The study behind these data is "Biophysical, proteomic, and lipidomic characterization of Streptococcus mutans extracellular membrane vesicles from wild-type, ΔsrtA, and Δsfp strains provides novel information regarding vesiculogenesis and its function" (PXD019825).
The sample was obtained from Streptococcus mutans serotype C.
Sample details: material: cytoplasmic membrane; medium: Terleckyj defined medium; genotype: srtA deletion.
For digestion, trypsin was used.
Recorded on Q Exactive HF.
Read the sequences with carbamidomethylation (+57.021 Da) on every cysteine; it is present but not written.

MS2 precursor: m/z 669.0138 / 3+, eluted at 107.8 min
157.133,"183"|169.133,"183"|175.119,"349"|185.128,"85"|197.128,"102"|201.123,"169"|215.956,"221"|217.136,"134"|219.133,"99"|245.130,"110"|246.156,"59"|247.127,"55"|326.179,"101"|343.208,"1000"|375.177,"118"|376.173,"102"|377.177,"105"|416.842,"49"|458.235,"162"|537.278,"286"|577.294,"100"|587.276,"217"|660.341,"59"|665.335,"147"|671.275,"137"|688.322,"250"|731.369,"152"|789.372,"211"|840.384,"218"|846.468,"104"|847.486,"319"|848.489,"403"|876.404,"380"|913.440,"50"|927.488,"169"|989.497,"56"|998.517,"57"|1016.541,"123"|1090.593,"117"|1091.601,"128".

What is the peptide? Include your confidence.
IGIGGFN(deam)ALTALSTTEDPAR - 90%

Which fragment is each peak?
175.119 = y_1, 246.156 = y_2, 343.208 = y_3, 458.235 = y_4, 587.276 = y_5, 688.322 = y_6, 789.372 = y_7, 876.404 = y_8, 989.497 = y_9, 660.341 = b_7, 731.369 = b_8, 1016.541 = b_11, 326.179 = y_3-NH3, 927.488 = b_10-H2O, 157.133 = int(AL-CO), 185.128 = int(AL), 201.123 = int(LS)

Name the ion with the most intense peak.
The ion y_3 accounts for m/z 343.208: the last 3 residues (PAR), charge 1+.

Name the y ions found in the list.
y1, y2, y3, y4, y5, y6, y7, y8 and y9.